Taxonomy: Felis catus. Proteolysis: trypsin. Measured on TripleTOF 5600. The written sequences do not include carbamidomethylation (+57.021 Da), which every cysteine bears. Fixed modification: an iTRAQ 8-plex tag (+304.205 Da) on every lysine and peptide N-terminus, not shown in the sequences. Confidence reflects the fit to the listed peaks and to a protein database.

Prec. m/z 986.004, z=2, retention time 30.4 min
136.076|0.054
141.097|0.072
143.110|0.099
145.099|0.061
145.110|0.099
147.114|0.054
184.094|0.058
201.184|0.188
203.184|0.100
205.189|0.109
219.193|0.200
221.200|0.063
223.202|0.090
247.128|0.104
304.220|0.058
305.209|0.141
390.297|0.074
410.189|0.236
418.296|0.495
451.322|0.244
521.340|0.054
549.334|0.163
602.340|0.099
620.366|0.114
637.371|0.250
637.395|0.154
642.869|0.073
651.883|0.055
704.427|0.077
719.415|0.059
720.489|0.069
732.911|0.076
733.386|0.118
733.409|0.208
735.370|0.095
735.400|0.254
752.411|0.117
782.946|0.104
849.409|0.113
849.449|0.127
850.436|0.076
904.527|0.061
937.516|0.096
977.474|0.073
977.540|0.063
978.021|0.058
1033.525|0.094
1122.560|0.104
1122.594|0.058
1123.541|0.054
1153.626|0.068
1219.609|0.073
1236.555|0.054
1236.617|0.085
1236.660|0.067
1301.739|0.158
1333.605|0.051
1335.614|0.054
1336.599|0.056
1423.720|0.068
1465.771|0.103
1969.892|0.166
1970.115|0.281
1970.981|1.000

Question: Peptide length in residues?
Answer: 12 residues long.

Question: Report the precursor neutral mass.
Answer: 1969.993 Da = 2 × (m/z − 1.00728).

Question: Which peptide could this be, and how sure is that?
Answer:
  IMADNPSWDGEK [99%]

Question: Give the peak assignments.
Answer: 418.296 is b1; 735.400 is b4; 637.371 is y3; 451.322 is y1; 549.334 is b2; 305.209 is cleaved tag; 849.449 is b5; 752.411 is y4; 620.366 is b3; 1122.560 is y7; 735.370 is y4-NH3; 1033.525 is b7; 1236.617 is y8; 390.297 is a1; 1219.609 is b8; 521.340 is a2

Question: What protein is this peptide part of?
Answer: MPN domain-containing protein (PRPF8, A0ABI8AJX8), residues 2234 to 2245.

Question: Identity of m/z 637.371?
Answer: m/z 637.371 is assigned as y3, that is, the last 3 residues (GEK), charge 1+.